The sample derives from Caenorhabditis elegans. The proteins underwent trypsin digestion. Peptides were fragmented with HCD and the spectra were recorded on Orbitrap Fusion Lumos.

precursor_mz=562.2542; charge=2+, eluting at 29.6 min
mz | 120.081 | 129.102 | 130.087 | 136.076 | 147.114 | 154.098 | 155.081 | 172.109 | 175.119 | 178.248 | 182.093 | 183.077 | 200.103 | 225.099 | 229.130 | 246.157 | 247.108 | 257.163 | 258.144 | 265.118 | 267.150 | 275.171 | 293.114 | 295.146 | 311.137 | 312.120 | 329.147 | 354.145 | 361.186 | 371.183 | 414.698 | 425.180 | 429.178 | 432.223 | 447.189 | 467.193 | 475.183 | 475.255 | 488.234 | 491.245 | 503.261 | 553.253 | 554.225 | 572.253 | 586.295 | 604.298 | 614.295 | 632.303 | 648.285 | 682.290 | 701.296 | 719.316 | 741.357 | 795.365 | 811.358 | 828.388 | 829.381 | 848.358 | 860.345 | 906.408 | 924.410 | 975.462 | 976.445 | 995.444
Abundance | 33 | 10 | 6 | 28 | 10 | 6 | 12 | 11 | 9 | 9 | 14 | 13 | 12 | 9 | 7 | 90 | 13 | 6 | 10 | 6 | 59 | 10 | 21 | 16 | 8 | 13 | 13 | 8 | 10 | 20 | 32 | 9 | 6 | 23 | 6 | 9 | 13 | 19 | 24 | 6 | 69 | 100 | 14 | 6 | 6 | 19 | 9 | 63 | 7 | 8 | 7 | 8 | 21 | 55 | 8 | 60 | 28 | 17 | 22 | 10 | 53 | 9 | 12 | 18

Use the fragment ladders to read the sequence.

Precursor m/z 562.2542 at 2+ works out to 1122.494 Da neutral mass.

y series from the C-terminal end, starting value H2O + H+ (19.018):
y1 175.119: +156.101 = R
y2 246.157: +71.038 = A
y3 361.186: +115.029 = D
y4 432.223: +71.037 = A
y5 503.261: +71.038 = A
y6 632.303: +129.042 = E
y7 795.365: +163.062 = Y
y8 924.410: +129.045 = E
y9 995.444: +71.034 = A
Delta mass, final y ion to intact peptide (MH+): 128.06 = Q

b series, reading in from the N-terminus, initial value a proton (1.007):
b2 200.103: +199.096 = a mass that would fit A + Q
b3 329.147: +129.044 = E

Assigned peptide QAEYEAADAR, theoretical mass 1122.494 Da.

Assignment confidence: 0.99
Matched peaks: imm Y at 136.076, a2 at 172.109, y1 at 175.119, b2-H2O at 182.093, b2-NH3 at 183.077, b2 at 200.103, y2-NH3 at 229.130, y2 at 246.157, int EY-CO at 265.118, int EY at 293.114, b3-H2O at 311.137, b3-NH3 at 312.120, b3 at 329.147, y3 at 361.186, y4 at 432.223, b4-NH3 at 475.183, y5 at 503.261, p-H2O(2+) at 553.253, y6-H2O at 614.295, y6 at 632.303, y7 at 795.365, b8-H2O at 860.345, y8-H2O at 906.408, y8 at 924.410, y9 at 995.444
Probably mixed in: FFSHEAEQK/2 at m/z 561.76, with y1 at 147.114, y2 at 275.171, b2 at 295.146, y4 at 475.255, y5 at 604.298, b5 at 648.285, b6 at 719.316, y6 at 741.357, y7 at 828.388, b7 at 848.358, y8 at 975.462